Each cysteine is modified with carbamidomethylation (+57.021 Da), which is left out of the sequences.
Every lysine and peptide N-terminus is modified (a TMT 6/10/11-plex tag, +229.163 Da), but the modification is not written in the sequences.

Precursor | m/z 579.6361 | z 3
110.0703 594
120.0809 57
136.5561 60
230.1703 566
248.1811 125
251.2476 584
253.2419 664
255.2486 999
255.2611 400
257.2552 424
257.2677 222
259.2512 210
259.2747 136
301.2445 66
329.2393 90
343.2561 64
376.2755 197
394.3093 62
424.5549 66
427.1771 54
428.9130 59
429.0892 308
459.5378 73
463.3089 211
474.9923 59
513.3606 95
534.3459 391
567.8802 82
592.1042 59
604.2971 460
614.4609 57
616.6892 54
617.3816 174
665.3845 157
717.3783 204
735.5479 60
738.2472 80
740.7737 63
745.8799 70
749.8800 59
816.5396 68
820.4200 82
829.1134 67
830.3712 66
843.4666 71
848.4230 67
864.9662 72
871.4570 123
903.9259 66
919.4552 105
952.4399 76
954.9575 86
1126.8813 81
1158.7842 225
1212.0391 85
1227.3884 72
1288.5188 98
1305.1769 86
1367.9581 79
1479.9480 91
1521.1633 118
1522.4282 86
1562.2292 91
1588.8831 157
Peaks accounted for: y1 +K 376.2755 | y2 +S 463.3089 | y3 +A 534.3459 | b1 +V 329.2393 | b3 +CD 604.2971 | b4 +L 717.3783 | b5 +M 848.4230 | b6 +A 919.4552 | y4-CH4SO 617.3816 | a1 301.2445 | int AHM[+15.9949]A 427.1771 | imm H 110.0703 | intact tag 230.1703
Sequences that fit:
* VCDLMAHM[+15.9949]ASK 55%
* VCDLM[+15.9949]AHMASK 20%
* VCDLMAH[+15.9949]MASK 20%
From protein: Glyceraldehyde-3-phosphate dehydrogenase (A0A3Q2G876)
Position in protein: 322-332
Precursor neutral mass: 1735.886 Da

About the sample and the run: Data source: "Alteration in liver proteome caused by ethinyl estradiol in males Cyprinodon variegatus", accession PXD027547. Sample from Cyprinodon variegatus. The study asks how the synthetic estrogen ethinyl estradiol changes the liver proteome of adult male sheepshead minnow. Fish were exposed to 100 ng/L ethinyl estradiol or a DMSO solvent control for 7 days. Five pools per treatment, each of three fish, were labelled in one TMT10-plex set and split into 8 fractions. Sample details: run type: fraction series; material: liver; sex: male; TMT mix: 5 ethinyl estradiol 100 ng/L pools and 5 solvent control (DMSO) pools; time: 7 days exposure. Digest: trypsin. Data were collected on LTQ Orbitrap Elite.